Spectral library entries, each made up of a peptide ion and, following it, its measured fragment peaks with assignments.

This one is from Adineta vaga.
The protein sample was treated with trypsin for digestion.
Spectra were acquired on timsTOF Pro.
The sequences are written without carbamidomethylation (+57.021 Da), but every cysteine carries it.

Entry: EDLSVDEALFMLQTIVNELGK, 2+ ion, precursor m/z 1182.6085
244.092 <13> = NE internal
270.147 <7>
317.218 <10> = y3
340.149 <6> = b3-H2O
343.202 <10>
344.144 <13> = VDE internal
374.134 <7>
380.109 <6>
409.171 <8>
427.182 <17> = b4-H2O
445.196 <14> = b4
446.260 <20> = y4
489.144 <8>
498.255 <7>
508.242 <11>
510.270 <7>
516.238 <8>
526.255 <33> = b5-H2O
530.246 <13>
544.266 <13> = b5
560.302 <93> = y5
568.353 <7>
576.267 <6>
615.299 <18>
617.302 <11>
631.254 <12>
641.281 <26> = b6-H2O
641.360 <13> = y6-H2O
657.240 <6>
659.292 <17> = b6
659.372 <68> = y6
666.336 <7>
670.337 <14>
679.381 <7>
684.320 <7>
702.835 <7>
724.270 <8>
728.275 <7>
742.284 <7>
746.287 <8>
762.398 <7>
770.319 <14> = b7-H2O
772.454 <45> = y7
774.460 <17>
788.332 <33> = b7
798.441 <13>
805.339 <6>
831.372 <10> = a8
841.360 <62> = b8-H2O
842.374 <6>
855.364 <9>
859.370 <63> = b8
873.461 <9>
873.505 <77> = y8
951.510 <7> = y17-H2O(2+)
951.993 <10> = y17-NH3(2+)
954.437 <24> = b9-H2O
956.450 <12>
968.997 <6>
970.440 <8>
972.453 <42> = b9
979.473 <11>
986.491 <13>
988.449 <9>
988.480 <9>
1001.561 <100> = y9
1022.419 <6>
1049.495 <8>
1052.546 <7>
1075.717 <9>
1097.565 <11>
1101.506 <20> = b10-H2O
1109.255 <8>
1114.645 <31> = y10
1119.524 <21> = b10
1139.489 <8>
1171.626 <6>
1173.126 <9>
1173.561 <8>
1173.610 <13> = precursor-H2O(2+)
1174.595 <18>
1184.830 <6>
1218.586 <6>
1235.632 <8>
1245.690 <38> = y11
1247.679 <17>
1250.562 <10> = b11
1251.563 <17>
1255.097 <7>
1309.179 <6>
1346.641 <7>
1364.643 <12>
1392.731 <13>
1392.768 <13> = y12
1393.770 <27>
1437.764 <7>
1440.629 <7>
1505.829 <6> = y13
1506.849 <12>
1576.874 <8> = y14
P(correct): 99%

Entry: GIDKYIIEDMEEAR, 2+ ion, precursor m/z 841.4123
198.125 <3>
226.120 <9>
227.158 <3>
244.130 <18> = DK internal
246.157 <5> = y2
254.111 <4>
286.141 <3> = b3
320.162 <5>
361.188 <4>
367.198 <3>
368.172 <3>
375.199 <6> = y3
375.215 <3>
387.196 <3>
389.183 <5>
390.169 <2>
396.224 <9> = b4-H2O
405.251 <5> = KYI internal
407.193 <7> = DKY internal
414.235 <27> = b4
483.284 <3>
497.276 <3>
503.250 <3>
504.248 <8>
518.689 <3>
520.279 <13> = IDKY internal
521.269 <3>
524.248 <5>
527.314 <4>
530.261 <3>
544.280 <4>
548.272 <3>
549.307 <21> = a5
550.299 <4>
559.197 <3>
559.288 <21> = b5-H2O
566.788 <3>
577.298 <100> = b5
588.320 <2>
602.236 <3>
604.259 <3>
609.337 <3>
635.285 <42> = y5
661.353 <4>
662.389 <14> = a6
667.274 <3>
667.811 <3>
672.377 <4> = b6-H2O
673.293 <2>
673.369 <6>
686.822 <3>
690.355 <5>
690.384 <72> = b6
691.333 <3>
698.842 <31> = y11(2+)
699.855 <5>
750.308 <38> = y6
750.339 <4>
752.309 <6>
754.298 <3>
756.363 <24> = y12(2+)
756.862 <24> = y12(2+) isotope
757.846 <5>
762.407 <4>
767.360 <3>
769.348 <3>
775.468 <8> = a7
787.466 <3>
787.884 <2>
803.467 <30> = b7
804.443 <3>
818.403 <4>
823.892 <4>
832.411 <18> = precursor-H2O(2+)
832.871 <3>
832.896 <25> = precursor-NH3(2+)
833.426 <4>
833.913 <4>
843.378 <5>
843.946 <9>
843.984 <4>
861.343 <3> = y7-H2O
879.350 <77> = y7
880.391 <3>
895.392 <2>
932.508 <12> = b8
992.433 <92> = y8
992.461 <5>
995.401 <3>
1047.538 <8> = b9
1049.535 <6>
1105.519 <68> = y9
1106.947 <3>
1125.429 <3>
1176.563 <3>
1268.579 <43> = y10
1269.622 <5>
1270.558 <3>
1272.583 <3>
1512.710 <3>
P(correct): 99%

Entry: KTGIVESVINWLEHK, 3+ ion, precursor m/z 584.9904
207.086 <6>
229.126 <6>
246.125 <6>
272.159 <10> = TGI internal
276.159 <6>
284.173 <21> = y2
309.200 <6>
340.186 <6>
343.232 <6>
349.202 <9> = b7-H2O(2+)
356.143 <8>
356.691 <6> = y5(2+)
398.650 <6>
399.201 <7>
399.223 <6> = b8-NH3(2+)
400.254 <6> = b4
413.216 <24> = y3
414.210 <12> = INW internal
415.221 <10> = VESV internal
416.264 <9>
427.234 <6>
434.772 <6>
446.226 <6>
464.259 <6>
465.217 <6>
468.220 <6>
470.231 <6>
498.207 <6>
499.326 <10> = b5
506.745 <6>
521.295 <8> = b10(2+)
526.238 <6>
526.299 <9> = y4
527.301 <10> = INWL internal
532.240 <7>
551.263 <9>
554.389 <6>
558.285 <9>
567.272 <6>
567.315 <10>
573.978 <7>
577.355 <7>
587.297 <7>
601.372 <11>
611.332 <9> = b6-NH3
614.853 <8>
627.315 <6>
628.367 <40> = b6
632.864 <8>
644.361 <9>
664.289 <6>
668.361 <6> = y11-H2O(2+)
669.362 <7>
674.439 <6>
677.364 <6> = y11(2+)
687.413 <6>
688.403 <6>
689.357 <8>
693.334 <6>
694.370 <9> = y5-H2O
697.392 <40> = b7-H2O
703.289 <8>
709.887 <9>
710.830 <8>
712.316 <8>
712.379 <67> = y5
713.359 <8>
713.407 <11>
715.399 <42> = b7
719.386 <7>
722.227 <6>
734.902 <6>
754.907 <9>
780.450 <6>
781.390 <9>
782.499 <7>
786.469 <7> = a8
786.482 <10>
793.418 <6>
796.454 <11> = b8-H2O
798.410 <6>
804.434 <8> = y14-NH3(2+)
807.327 <6>
808.410 <13> = y6-H2O
809.393 <30> = y6-NH3
810.380 <8>
811.423 <20>
813.434 <7>
814.466 <84> = b8
824.981 <8>
826.417 <100> = y6
837.397 <15>
838.381 <14>
845.465 <6>
884.361 <6>
892.516 <7>
923.486 <10>
939.502 <32> = y7
1125.591 <7> = y9
1237.622 <6> = y10-NH3
P(correct): 99%

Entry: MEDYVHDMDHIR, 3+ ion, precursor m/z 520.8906
227.064 <6>
292.176 <6>
313.114 <9>
362.140 <9>
376.124 <14> = b3
381.168 <6>
392.140 <6>
396.621 <7>
400.201 <6> = YVH internal
408.143 <15> = EDY internal
420.269 <7>
421.672 <6>
425.262 <38> = y3
425.278 <6>
445.673 <6> = b7(2+)
457.693 <6>
462.213 <87> = y7(2+)
463.207 <8>
467.707 <12>
480.240 <7>
485.761 <8>
485.880 <6>
487.553 <9>
488.223 <6>
488.696 <7>
494.163 <6>
499.163 <12> = HDMD internal
502.232 <9>
504.239 <11>
505.227 <15>
506.909 <6>
507.177 <7>
507.207 <7> = EDYV internal
507.902 <19>
508.573 <12>
511.750 <7> = y8(2+)
512.248 <26>
515.224 <26> = precursor-NH3(3+)
515.279 <6>
515.939 <26>
517.248 <6>
522.619 <15>
523.231 <7>
525.797 <8>
538.253 <6>
549.207 <6>
551.776 <6>
554.301 <7>
582.301 <19>
584.765 <8> = y9-NH3(2+)
589.302 <6>
593.277 <8> = y9(2+)
593.781 <14>
594.290 <7>
601.292 <7>
616.271 <6>
630.252 <8>
642.779 <10>
644.274 <7>
644.825 <6>
646.777 <6>
650.791 <67> = y10(2+)
655.309 <6>
657.289 <6>
666.303 <10>
666.342 <10>
671.314 <9>
671.334 <28> = y5
676.346 <15>
690.350 <8>
695.860 <6>
706.303 <27> = y11-H2O(2+)
710.390 <8>
715.314 <54> = y11(2+)
715.819 <57> = y11(2+) isotope
721.317 <7>
724.369 <17>
724.387 <6>
731.323 <6>
742.816 <9>
757.361 <6>
760.290 <7>
768.349 <7> = y6-H2O
769.335 <6> = y6-NH3
783.334 <6>
786.358 <100> = y6
787.394 <6>
789.419 <8>
850.379 <6>
890.332 <7> = b7
899.372 <9>
905.408 <7> = y7-H2O
923.415 <79> = y7
924.394 <11>
925.419 <16>
933.405 <10>
976.525 <9>
987.366 <6>
1022.480 <10> = y8
1023.492 <11> = y8 isotope
P(correct): 99%